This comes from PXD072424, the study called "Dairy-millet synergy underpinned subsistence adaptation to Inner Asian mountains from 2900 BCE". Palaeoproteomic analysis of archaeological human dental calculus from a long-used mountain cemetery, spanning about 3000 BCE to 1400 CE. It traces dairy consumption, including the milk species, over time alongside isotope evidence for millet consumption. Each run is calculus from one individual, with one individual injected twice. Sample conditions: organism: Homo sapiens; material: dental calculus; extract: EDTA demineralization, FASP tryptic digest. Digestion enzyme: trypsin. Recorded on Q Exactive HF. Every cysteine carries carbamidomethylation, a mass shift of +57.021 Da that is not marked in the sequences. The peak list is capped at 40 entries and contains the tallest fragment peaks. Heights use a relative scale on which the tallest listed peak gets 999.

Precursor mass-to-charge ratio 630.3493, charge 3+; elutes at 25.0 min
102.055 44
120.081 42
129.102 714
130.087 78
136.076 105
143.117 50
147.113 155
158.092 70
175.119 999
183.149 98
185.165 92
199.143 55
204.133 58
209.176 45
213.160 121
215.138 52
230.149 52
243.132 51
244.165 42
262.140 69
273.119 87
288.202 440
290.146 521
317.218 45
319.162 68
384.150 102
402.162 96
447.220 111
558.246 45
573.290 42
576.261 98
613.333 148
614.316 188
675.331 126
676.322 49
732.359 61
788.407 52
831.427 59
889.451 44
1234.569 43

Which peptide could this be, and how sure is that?
KVVVTKDETTLVEGAGDK
Conf.: 99%

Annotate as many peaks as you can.
- imm E, 102.055
- y1-H2O, 129.102
- y1-NH3, 130.087
- y1, 147.113
- y2, 262.140
- y3, 319.162
- y5, 447.220
- y6-H2O, 558.246
- y6, 576.261
- y7, 675.331
- y14++, 732.359
- y8, 788.407
- y16++, 831.427
- y9, 889.451
- y12, 1234.569

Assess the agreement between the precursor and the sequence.
Theory gives m/z 630.3457; the error is then +5.7 ppm.

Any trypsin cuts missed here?
2 missed: after K1 and K6.

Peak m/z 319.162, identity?
Peak at m/z 319.162, assigned y3: the last 3 residues (GDK), charge 1+.